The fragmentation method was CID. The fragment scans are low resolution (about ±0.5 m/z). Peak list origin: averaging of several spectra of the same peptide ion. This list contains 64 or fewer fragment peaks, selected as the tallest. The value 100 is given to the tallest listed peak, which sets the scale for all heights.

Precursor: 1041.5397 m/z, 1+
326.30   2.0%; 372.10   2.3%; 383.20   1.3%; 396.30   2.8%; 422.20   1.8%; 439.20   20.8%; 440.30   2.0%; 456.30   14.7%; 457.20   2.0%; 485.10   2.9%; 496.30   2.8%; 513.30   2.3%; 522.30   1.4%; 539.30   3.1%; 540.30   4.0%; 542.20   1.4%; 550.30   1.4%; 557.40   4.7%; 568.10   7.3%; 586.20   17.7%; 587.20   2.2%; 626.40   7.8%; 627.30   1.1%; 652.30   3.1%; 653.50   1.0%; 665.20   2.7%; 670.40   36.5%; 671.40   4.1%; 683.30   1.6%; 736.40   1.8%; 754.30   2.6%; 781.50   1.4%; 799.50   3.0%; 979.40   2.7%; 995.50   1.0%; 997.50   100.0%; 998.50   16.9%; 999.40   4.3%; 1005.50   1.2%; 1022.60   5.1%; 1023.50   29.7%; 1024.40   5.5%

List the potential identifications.
* Q[Gln->pyro-Glu]MEITPAIR: very strong, 99%

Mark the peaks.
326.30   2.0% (n/a); 372.10   2.3% (n/a); 383.20   1.3% (n/a); 396.30   2.8% (n/a); 422.20   1.8% (n/a); 439.20   20.8% (y4-NH3); 440.30   2.0% (y4-NH3 isotope); 456.30   14.7% (y4); 457.20   2.0% (y4 isotope); 485.10   2.9% (n/a); 496.30   2.8% (n/a); 513.30   2.3% (n/a); 522.30   1.4% (n/a); 539.30   3.1% (n/a); 540.30   4.0% (n/a); 542.20   1.4% (n/a); 550.30   1.4% (n/a); 557.40   4.7% (n/a); 568.10   7.3% (n/a); 586.20   17.7% (b5); 587.20   2.2% (b5 isotope); 626.40   7.8% (n/a); 627.30   1.1% (n/a); 652.30   3.1% (n/a); 653.50   1.0% (n/a); 665.20   2.7% (n/a); 670.40   36.5% (y6); 671.40   4.1% (y6 isotope); 683.30   1.6% (n/a); 736.40   1.8% (n/a); 754.30   2.6% (n/a); 781.50   1.4% (n/a); 799.50   3.0% (n/a); 979.40   2.7% (n/a); 995.50   1.0% (n/a); 997.50   100.0% (n/a); 998.50   16.9% (n/a); 999.40   4.3% (n/a); 1005.50   1.2% (n/a); 1022.60   5.1% (n/a); 1023.50   29.7% (precursor-H2O); 1024.40   5.5% (n/a)

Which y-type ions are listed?
y4 and y6.

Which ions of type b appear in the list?
b5.

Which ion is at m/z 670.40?
m/z 670.40 is identified as y6, representing the last 6 residues (ITPAIR), charge 1+.

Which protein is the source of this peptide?
Ribosome-associated inhibitor A (raiA, P0AD49), residues 9 to 17.